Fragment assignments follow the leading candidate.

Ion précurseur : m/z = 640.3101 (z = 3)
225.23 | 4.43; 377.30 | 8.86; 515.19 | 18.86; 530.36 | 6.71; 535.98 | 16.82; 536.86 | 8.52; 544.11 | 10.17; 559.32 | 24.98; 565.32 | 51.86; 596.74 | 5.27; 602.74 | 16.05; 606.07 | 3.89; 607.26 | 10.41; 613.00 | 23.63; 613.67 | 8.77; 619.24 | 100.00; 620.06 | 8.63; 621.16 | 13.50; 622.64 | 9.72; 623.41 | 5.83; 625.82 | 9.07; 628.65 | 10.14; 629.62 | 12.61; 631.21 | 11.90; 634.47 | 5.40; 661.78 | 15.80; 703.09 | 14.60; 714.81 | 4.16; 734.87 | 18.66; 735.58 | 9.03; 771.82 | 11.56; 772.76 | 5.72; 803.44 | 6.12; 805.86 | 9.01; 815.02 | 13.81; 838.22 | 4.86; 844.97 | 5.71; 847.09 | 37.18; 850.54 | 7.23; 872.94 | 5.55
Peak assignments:
377.30  y(3) +MAR
621.16  y(5) +ED
850.54  y(7) +TK
625.82  y(11) 2+
661.78  y(12) 2+ +A
734.87  y(13) 2+ +M[+15.9949]
803.44  y(14) 2+ +H
847.09  y(15) 2+ +S
565.32  y(15) 3+
602.74  y(16) 3+ +L
714.81  b(13) 2+
771.82  b(14) 2+ +D
515.19  b(14) 3+
872.94  b(16) 2+ +MA
634.47  precursor-H2O 3+
Leading candidate: LLSHM[+15.9949]AGQNTTKEDMAR
Probability correct: 99%
Modifications: oxidation on M5 | Calculated mass: 1917.9037 Da | Intensity explained: 40% | Backbone bonds with an ion: 11 of 16 | Protein match: Threonine synthase (thrC, A0A136WCP8) | Neutral mass: 1917.908 Da

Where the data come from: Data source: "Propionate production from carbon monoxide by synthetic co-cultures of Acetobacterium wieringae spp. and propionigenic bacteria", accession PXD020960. Species in the dataset: Acetobacterium wieringae and Anaerotignum neopropionicum DSM 3847. Conditions of this sample: strain: Acetobacterium wieringae strain JM + Anaerotignum neopropionicum DSM 3847; material: cell pellet; treatment: carbon monoxide with 20 mM acetate; medium: basal medium with 1 mM formate, 0.1 g/L yeast extract, 20 mM acetate, CO/N2/CO2 (50:30:20) headspace; time: day 15; extract: SDS lysate, in-gel trypsin digest; fraction: gel slice 1. enzyme=trypsin. Spectra from LTQ Orbitrap, fragmentation method CID. Fragment tolerance: 0.5 m/z.